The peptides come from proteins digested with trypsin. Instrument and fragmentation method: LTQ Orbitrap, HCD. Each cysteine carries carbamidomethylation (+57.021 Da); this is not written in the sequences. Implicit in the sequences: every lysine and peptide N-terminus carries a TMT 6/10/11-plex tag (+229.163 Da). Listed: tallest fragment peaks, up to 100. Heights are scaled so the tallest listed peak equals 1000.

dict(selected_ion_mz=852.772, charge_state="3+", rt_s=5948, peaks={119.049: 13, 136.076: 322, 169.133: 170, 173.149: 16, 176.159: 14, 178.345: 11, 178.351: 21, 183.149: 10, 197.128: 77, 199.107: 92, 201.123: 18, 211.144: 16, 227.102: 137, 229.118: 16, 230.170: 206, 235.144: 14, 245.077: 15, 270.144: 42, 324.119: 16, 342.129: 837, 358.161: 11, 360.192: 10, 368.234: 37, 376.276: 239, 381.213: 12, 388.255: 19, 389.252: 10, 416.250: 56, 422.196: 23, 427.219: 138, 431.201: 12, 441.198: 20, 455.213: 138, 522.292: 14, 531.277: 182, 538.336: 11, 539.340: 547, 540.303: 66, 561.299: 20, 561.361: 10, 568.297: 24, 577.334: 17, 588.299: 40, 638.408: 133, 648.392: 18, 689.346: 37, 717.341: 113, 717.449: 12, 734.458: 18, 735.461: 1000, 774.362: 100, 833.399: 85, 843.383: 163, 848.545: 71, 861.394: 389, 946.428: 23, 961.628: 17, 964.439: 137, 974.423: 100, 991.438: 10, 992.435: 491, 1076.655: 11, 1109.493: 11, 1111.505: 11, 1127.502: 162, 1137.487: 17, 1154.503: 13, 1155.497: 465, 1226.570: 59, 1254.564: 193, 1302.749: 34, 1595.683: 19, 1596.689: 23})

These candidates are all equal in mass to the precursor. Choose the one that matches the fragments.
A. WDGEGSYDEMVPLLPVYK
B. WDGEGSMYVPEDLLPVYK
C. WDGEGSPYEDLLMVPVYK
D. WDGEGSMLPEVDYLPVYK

Selected: B, WDGEGSMYVPEDLLPVYK. Matches (b and y ions) = 14 for A, 19 for B, 11 for C and 13 for D.

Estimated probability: 0.99
Explained peaks:
376.276	y1
539.340	y2
638.408	y3
735.461	y4
368.234	y4^2
848.545	y5
961.628	y6
1076.655	y7
1302.749	y9
416.250	b1
531.277	b2
588.299	b3
717.341	b4
774.362	b5
861.394	b6
992.435	b7
1155.497	b8
1254.564	b9
1595.683	b12
717.449	y4-18
843.383	b6-18
974.423	b7-18
1137.487	b8-18
388.255	a1
689.346	a4
833.399	a6
964.439	a7
1127.502	a8
1226.570	a9
169.133	internal VP-28
183.149	internal LP-28
197.128	internal VP
199.107	internal PE-28
201.123	internal DL-28
211.144	internal LP
227.102	internal PE
229.118	internal DL
245.077	internal ED
324.119	internal PED-18
342.129	internal PED
358.161	internal EDL
360.192	internal YVP
441.198	internal VPED
455.213	internal PEDL
568.297	internal PEDLL
136.076	immonium Y
230.170	tag ion
1596.689	b12 13C